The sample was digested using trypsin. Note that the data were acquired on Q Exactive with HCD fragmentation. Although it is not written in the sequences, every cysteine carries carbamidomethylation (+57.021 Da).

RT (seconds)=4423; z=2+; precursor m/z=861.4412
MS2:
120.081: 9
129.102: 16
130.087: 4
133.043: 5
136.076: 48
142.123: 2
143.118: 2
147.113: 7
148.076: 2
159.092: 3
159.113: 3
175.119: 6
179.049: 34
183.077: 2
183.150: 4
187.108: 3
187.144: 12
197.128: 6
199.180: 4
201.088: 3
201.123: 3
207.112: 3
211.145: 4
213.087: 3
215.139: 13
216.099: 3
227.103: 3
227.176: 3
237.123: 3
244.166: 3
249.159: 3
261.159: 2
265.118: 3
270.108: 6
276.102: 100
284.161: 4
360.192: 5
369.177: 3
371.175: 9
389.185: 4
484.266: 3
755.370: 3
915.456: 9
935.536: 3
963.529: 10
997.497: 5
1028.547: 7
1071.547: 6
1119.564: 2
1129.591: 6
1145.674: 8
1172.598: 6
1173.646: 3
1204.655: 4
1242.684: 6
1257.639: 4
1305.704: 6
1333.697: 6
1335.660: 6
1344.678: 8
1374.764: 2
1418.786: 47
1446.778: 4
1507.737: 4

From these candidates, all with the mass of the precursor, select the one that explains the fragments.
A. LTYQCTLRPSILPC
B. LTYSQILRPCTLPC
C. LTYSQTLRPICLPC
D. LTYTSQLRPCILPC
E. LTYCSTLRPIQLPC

C, peptide LTYSQTLRPICLPC. How many b and y ions match? 8 for A, 10 for B, 13 for C, 11 for D and 8 for E.

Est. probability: 99%
Peak labels:
* 179.049 = y1
* 276.102 = y2
* 389.185 = y3
* 915.456 = y7
* 1028.547 = y8
* 1129.591 = y9
* 1257.639 = y10
* 1344.678 = y11
* 1507.737 = y12
* 215.139 = b2
* 963.529 = b8
* 1333.697 = b11
* 1446.778 = b12
* 371.175 = y3-H2O
* 197.128 = b2-H2O
* 360.192 = b3-H2O
* 187.144 = a2
* 935.536 = a8
* 1305.704 = a11
* 1418.786 = a12
* 183.150 = internal PI-CO
* 211.145 = internal PI
* 216.099 = internal SQ
* 237.123 = internal TY-CO
* 265.118 = internal TY
* 133.043 = immonium C(cam)
* 136.076 = immonium Y